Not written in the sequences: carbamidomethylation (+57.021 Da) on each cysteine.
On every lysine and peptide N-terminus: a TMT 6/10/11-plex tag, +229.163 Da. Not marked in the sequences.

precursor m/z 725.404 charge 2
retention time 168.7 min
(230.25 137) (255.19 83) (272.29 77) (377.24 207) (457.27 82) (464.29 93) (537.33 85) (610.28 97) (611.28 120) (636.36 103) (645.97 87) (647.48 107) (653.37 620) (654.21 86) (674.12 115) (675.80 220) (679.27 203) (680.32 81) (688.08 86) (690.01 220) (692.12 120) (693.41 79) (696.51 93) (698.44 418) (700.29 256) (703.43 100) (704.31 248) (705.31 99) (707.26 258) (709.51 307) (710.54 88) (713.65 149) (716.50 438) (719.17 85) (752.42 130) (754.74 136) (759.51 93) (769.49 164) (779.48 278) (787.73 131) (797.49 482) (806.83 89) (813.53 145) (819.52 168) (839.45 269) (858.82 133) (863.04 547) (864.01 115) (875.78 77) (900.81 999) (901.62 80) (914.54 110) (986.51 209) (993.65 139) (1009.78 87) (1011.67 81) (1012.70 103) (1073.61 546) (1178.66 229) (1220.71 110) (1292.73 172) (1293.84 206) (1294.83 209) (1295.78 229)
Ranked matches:
- FSFSVPVGQPR | 0.99
Molecular formula: C65[13C]4H105N16[15N]O17
Monoisotopic mass: 1448.7979 Da
Intensity explained: 40%
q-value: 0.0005
Observed mass: 1448.793 Da
Fragment assignments:
- 653.37: y6+
- 1073.61: y10+
- 797.49: b5+
- 716.50: prec-H2O++
- 698.44: b4+
- 779.48: b5-H2O+
- 839.45: y8+
- 1178.66: b9+
- 986.51: y9+
- 377.24: b1+
- 769.49: a5+
- 993.65: b7+
- 752.42: y7+
- 611.28: b3+
- 636.36: y6-NH3+
- 464.29: b2+
- 654.21: y6+ isotope
- 537.33: y10++
- 255.19: y2-NH3+
- 457.27: y4+
- 272.29: y2+

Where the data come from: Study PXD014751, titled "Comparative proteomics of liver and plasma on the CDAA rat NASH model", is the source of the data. Sample origin: Rattus norvegicus. Sample details: strain: Han Wistar (RjHan:WI); time: 12 weeks on diet; diet: CDAA and CSAA animals mixed in one TMT plex. The peptides result from digestion with trypsin. Run on Orbitrap Fusion Lumos, fragmented with CID. Expect fragment mass errors of up to 0.5 m/z.